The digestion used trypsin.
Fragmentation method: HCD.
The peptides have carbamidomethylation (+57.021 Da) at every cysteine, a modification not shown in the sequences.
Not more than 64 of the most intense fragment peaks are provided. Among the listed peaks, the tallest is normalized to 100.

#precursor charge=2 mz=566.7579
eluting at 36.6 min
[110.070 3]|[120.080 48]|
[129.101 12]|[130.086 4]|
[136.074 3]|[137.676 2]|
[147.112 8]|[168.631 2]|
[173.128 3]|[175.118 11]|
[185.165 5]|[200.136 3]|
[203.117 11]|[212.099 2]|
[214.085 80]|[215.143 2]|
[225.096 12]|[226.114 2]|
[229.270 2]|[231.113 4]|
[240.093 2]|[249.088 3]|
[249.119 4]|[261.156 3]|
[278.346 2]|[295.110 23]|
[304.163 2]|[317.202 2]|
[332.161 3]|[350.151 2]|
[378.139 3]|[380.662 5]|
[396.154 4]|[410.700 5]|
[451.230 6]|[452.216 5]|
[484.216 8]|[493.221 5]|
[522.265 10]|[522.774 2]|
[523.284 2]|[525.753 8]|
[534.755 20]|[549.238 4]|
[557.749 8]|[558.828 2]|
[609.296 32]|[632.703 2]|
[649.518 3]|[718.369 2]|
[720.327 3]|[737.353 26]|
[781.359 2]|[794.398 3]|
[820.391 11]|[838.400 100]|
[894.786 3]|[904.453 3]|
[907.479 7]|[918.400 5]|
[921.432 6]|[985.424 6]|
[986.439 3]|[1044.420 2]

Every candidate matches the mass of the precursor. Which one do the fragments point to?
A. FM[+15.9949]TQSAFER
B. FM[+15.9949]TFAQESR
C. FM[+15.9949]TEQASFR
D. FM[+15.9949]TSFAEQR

(A)
Totals of matched b and y ions: 10 for A, 7 for B, 7 for C and 7 for D.

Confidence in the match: 0.99
Annotation: 175.118 y1 | 304.163 y2 | 451.230 y3 | 522.265 y4 | 609.296 y5 | 737.353 y6 | 838.400 y7 | 493.221 y8^2 | 295.110 b2 | 396.154 b3 | 720.327 y6-17 | 820.391 y7-18 | 410.700 y7-18^2 | 921.432 y8-64 | 484.216 y8-18^2 | 231.113 b2-64 | 332.161 b3-64 | 534.755 prec-64^2 | 557.749 prec-18^2 | 249.088 internal-M[+15.9949]T | 120.080 Imm-F